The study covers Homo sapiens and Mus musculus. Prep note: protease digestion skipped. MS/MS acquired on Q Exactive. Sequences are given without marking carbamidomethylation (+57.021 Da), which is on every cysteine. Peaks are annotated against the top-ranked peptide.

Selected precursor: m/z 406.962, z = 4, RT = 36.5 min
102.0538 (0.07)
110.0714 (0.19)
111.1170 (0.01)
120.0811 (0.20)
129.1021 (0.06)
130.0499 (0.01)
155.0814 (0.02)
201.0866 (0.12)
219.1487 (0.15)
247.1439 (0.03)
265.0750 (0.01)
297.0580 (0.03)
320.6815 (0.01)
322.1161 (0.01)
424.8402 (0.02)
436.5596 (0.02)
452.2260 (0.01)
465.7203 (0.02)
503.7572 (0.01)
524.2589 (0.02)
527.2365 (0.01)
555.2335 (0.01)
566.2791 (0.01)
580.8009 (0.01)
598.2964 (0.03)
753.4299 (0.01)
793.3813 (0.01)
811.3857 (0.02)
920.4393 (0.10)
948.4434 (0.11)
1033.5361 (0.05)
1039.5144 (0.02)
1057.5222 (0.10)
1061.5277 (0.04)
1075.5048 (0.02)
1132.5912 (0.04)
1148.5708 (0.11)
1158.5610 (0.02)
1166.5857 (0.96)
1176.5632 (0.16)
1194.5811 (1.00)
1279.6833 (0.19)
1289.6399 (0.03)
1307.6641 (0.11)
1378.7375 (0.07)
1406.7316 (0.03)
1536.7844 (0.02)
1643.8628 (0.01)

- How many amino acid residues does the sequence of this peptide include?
  Its length is 14 residues.

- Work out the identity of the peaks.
  102.0538 immonium E | 110.0714 immonium H | 120.0811 immonium F | 201.0866 y2-H2O | 219.1487 a2 | 247.1439 b2 | 320.6815 b5(2+) | 436.5596 b11(3+) | 1039.5144 b9-H2O | 1057.5222 b9 | 1166.5857 a10 | 1176.5632 b10-H2O | 1194.5811 b10 | 1307.6641 b11 | 1378.7375 a12 | 1406.7316 b12

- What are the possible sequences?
  FVKQHLCGSHLVEA (0.99)

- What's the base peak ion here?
  For m/z 1194.5811, the assignment is b10: the first 10 residues (FVKQHLCGSH), charge 1+.